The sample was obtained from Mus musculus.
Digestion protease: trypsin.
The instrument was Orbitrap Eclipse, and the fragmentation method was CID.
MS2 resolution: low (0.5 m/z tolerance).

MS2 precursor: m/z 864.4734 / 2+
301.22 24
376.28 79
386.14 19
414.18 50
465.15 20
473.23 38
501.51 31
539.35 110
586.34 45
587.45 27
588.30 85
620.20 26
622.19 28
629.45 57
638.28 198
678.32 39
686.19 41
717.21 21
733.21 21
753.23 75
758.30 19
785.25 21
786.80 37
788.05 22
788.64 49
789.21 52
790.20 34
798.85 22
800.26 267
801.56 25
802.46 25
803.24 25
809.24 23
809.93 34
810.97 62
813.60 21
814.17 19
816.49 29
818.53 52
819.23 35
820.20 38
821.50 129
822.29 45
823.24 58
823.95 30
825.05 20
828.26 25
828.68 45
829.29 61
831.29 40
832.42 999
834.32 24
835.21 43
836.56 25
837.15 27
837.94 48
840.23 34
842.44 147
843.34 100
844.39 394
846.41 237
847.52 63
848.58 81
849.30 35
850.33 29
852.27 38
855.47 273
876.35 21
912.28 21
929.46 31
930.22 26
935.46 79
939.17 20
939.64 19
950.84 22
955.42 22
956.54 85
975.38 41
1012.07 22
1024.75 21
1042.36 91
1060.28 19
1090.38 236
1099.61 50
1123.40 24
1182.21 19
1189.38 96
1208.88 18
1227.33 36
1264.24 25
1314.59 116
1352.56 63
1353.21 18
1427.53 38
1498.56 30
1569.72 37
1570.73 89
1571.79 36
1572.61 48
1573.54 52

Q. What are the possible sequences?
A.
1. [TMT6plex]-ALSQC[Carbamidomethyl]SVDVYK[TMT6plex] [99%]

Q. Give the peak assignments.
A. b1 at 301.22 | y1 at 376.28 | a2 at 386.14 | b2 at 414.18 | a3 at 473.23 | y2 at 539.35 | y3-H2O at 620.20 | b4 at 629.45 | y3 at 638.28 | y4 at 753.23 | b5 at 789.21 | b5 M+1 at 790.20 | y5-H2O at 834.32 | y5 at 852.27 | precursor-H2O^2 at 855.47 | b6 at 876.35 | b7 at 975.38 | b8 at 1090.38 | b9 at 1189.38 | y9 at 1314.59 | b10 at 1352.56 | y10 at 1427.53

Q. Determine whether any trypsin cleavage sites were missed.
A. No missed sites.

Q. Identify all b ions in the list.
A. b1, b2, b4, b5, b6, b7, b8, b9 and b10.

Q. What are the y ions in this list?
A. y1, y2, y3, y4, y5, y9 and y10.